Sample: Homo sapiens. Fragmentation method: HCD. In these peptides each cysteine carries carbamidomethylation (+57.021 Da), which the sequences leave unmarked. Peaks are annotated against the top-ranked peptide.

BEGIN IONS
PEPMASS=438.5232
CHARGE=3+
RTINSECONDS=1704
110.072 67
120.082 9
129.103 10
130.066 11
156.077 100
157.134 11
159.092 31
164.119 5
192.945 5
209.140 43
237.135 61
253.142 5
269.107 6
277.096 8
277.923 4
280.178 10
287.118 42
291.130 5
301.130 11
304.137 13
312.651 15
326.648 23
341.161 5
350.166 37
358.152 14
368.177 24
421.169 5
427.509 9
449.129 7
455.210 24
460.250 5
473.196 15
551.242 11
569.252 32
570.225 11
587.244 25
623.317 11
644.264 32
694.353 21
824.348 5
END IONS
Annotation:
y1	156.077
y2	287.118
y3	473.196
y4	587.244
y5	644.264
b2	237.135
b3	368.177
b4	455.210
b5	569.252
y2-H2O	269.107
b3-H2O	350.166
b5-H2O	551.242
b6-H2O^2	326.648
a2	209.140
internal NW	301.130
internal GNW	358.152
H immonium	110.072
W immonium	159.092
Interpretation: HVMSNTGNWMH (99%)
Formula: C55H80N18O16S2
Theoretical neutral mass: 1312.5441 Da
Error: +2.8 ppm
Bonds covered: 9 of 10
Neutral mass: 1312.548 Da
Residues whose order the peaks leave open: H1-V2